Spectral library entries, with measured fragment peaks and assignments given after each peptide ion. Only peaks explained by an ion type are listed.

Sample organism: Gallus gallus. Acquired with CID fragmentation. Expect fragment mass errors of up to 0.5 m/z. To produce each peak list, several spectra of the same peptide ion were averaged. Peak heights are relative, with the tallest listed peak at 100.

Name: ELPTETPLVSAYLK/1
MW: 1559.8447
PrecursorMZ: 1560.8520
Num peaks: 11
653.30 3 b_6-H2O
890.50 9 y_8
891.60 1 y_8 13C
962.40 5 b_9-H2O
980.50 2 b_9
991.50 6 y_9
1283.60 4 b_12-H2O
1318.60 14 y_12
1396.60 3 b_13-H2O
1431.70 4 y_13
1542.70 100 precursor-H2O
Confidence: 0.99